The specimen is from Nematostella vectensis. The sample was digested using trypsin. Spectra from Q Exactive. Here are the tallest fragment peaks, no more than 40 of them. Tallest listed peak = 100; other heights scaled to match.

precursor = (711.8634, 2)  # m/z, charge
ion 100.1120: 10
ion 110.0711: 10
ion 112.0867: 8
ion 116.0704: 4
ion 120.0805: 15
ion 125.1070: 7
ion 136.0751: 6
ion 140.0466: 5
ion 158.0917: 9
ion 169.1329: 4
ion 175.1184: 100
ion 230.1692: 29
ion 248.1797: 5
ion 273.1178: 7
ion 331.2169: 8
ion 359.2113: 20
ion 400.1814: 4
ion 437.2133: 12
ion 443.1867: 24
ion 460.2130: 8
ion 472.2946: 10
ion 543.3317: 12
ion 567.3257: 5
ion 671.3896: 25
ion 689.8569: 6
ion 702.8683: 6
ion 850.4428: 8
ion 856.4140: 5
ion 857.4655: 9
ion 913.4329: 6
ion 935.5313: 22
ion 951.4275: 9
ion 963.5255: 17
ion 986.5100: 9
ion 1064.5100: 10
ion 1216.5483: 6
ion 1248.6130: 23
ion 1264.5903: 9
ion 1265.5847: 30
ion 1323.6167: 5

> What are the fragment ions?
175.1184 [y1]; 437.2133 [y3]; 951.4275 [y7]; 1064.5100 [y8]; 359.2113 [b1]; 472.2946 [b2]; 543.3317 [b3]; 671.3896 [b4]; 857.4655 [b5]; 986.5100 [b6]; 1248.6130 [b8]; 158.0917 [y1-NH3]; 273.1178 [y2-NH3]; 331.2169 [a1]; 112.0867 [imm R-NH3]; 120.0805 [imm F]; 230.1692 [whole tag]

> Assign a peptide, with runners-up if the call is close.
#1 [TMT6plex]-ELAQWEFDR (0.99)

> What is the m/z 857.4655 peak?
The peak at m/z 857.4655 comes from b5, that is, the first 5 residues (ELAQW), charge 1+.

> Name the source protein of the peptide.
EF-hand domain-containing protein (NEMVEDRAFT_v1g245074, A7SG90), residues 159 to 167.

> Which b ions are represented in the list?
b1, b2, b3, b4, b5, b6 and b8.